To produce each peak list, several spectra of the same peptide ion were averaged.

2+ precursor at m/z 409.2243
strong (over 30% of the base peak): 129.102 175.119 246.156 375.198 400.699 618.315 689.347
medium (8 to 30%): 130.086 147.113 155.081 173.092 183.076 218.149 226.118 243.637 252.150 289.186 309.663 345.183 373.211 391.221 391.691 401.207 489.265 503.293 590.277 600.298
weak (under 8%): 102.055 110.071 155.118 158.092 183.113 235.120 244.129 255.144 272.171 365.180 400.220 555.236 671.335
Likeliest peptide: KAEAEAAK (prob. 0.99)
Modifications: none | Elemental formula: C34H60N10O13 | Monoisotopic mass: 816.4341 Da | Bonds covered: 7 of 7 | Protein's organism: Escherichia coli
Peak annotations: 147.113: y1, 218.149: y2, 289.186: y3, 489.265: y5, 618.315: y6, 309.663: y6^2, 689.347: y7, 345.183: y7^2, 400.220: b4, 600.298: b6, 671.335: b7, 129.102: y1-H2O, 130.086: y1-NH3, 401.207: y4-NH3, 183.113: b2-NH3, 102.055: immonium E

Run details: Species of origin: Escherichia coli. Acquired with HCD fragmentation.